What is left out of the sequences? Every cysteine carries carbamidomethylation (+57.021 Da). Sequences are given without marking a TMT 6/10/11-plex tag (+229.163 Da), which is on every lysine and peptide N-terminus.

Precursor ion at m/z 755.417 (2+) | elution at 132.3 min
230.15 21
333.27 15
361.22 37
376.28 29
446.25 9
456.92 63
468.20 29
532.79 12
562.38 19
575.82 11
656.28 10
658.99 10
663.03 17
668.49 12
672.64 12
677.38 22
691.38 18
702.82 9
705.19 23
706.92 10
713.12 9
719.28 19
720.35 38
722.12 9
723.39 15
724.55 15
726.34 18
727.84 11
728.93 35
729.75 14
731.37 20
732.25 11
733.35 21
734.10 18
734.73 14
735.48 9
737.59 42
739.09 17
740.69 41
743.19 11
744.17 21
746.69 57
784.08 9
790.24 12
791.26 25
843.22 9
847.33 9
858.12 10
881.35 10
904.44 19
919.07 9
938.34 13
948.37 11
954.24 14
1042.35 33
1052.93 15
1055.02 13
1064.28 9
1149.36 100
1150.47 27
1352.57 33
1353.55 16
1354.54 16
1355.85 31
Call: MPNFAGTWK
Posterior probability: 99%
Could also be: none
Chemical formula: C65[13C]8H110N14[15N]2O16S; Calculated mass: 1508.8216 Da; Residues whose order the peaks leave open: P2-N3
Labelled peaks: 376.28 [y1], 562.38 [y2], 720.35 [y4], 791.26 [y5], 938.34 [y6], 1149.36 [y8], 361.22 [b1], 719.28 [b4], 790.24 [b5], 847.33 [b6], 948.37 [b7], 333.27 [a1], 746.69 [parent-H2O^2+], 1150.47 [y8 isotope]

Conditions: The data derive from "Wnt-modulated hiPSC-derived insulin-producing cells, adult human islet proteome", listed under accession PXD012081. The sample was prepared from Homo sapiens. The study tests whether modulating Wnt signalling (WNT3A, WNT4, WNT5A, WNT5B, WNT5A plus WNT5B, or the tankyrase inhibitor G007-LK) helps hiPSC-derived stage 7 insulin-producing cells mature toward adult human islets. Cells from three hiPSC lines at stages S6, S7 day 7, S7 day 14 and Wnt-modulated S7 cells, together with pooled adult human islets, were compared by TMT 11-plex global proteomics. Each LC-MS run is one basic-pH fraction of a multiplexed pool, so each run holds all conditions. The sample: run type: fraction series; material: hiPSC-derived pancreatic endocrine cells and adult pancreatic islets (mixed in TMT pool); extract: basic pH reversed-phase peptide fraction. Protein cleavage by trypsin. The measurements used Orbitrap Fusion as the mass spectrometer and CID for fragmentation. Fragment tolerance: 0.5 m/z.